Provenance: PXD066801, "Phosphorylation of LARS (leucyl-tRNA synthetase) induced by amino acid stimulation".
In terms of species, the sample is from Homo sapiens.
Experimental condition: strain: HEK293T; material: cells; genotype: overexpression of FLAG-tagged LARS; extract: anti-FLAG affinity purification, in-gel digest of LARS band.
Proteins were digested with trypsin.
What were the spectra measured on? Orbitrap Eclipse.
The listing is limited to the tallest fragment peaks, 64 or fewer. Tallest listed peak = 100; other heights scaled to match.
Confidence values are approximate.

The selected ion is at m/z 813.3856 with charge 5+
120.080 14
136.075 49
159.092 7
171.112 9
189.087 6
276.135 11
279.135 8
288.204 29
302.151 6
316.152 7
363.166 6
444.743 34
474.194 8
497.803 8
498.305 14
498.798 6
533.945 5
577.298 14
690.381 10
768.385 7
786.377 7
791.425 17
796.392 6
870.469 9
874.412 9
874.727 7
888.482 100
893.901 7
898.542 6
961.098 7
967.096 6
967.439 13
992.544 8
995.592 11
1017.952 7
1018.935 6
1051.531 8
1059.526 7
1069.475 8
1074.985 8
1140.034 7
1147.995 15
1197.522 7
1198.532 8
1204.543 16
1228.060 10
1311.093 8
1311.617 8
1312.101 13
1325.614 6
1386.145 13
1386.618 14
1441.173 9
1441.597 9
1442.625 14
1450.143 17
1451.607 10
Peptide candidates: {"ESFQIFLDELHEHGQLHSMSSWMELYPTISSDIR": 0.60, "something else": 0.40}
Precursor neutral mass: 4061.892 Da
Annotation: {"y2+": 288.20, "y5+": 577.30, "y6+": 690.38, "y7+": 791.43, "y8+": 888.48, "y8++": 444.74, "y9+": 1051.53, "b19++": 1140.03, "b24++": 1450.14, "b24+++": 967.10, "y8-H2O+": 870.47, "b4-H2O+": 474.19, "b22-H2O++": 1311.09, "a2+": 189.09, "internal FQ": 276.14, "internal SDI": 316.15, "internal SFQ": 363.17, "imm F": 120.08, "imm Y": 136.08, "imm W": 159.09, "b24+++ isotope": 967.44}